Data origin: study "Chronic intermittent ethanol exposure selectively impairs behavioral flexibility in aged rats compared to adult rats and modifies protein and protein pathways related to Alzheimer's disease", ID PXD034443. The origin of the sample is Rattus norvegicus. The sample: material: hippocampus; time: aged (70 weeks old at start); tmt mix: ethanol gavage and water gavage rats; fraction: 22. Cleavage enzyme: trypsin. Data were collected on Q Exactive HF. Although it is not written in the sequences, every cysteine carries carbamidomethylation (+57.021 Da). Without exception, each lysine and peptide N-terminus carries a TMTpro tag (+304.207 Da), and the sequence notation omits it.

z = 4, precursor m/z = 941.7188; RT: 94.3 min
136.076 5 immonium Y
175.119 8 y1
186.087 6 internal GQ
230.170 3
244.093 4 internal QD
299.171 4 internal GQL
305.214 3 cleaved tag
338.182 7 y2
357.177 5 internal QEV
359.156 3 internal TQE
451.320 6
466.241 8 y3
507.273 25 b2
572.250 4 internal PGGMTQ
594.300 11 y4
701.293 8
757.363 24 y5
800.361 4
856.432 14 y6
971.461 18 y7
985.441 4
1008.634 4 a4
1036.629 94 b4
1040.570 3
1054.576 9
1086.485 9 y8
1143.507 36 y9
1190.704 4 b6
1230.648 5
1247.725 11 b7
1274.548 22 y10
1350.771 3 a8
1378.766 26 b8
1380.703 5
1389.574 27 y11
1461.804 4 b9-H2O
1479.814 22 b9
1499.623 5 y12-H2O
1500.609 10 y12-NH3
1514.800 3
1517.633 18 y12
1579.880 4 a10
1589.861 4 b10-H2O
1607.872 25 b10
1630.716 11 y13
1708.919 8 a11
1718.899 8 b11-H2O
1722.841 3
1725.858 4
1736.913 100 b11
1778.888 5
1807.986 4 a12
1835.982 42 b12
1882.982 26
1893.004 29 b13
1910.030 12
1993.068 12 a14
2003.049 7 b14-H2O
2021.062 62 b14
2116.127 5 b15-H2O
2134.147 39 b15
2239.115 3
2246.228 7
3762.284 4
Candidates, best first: {"SDPKPGGMTQEVGQLLQDMGDDVYQQYR": "near certain"}
Modifications: only the fixed ones; Formula: C149[13C]14H257N39[15N]4O54S2; Calculated mass: 3762.8479 Da; Precursor error: -0.5 ppm; Matched intensity: 88%; Backbone bonds with an ion: 24 of 27; Order not fixed by the main ion series: S1-D2, P3-K4, P5-G6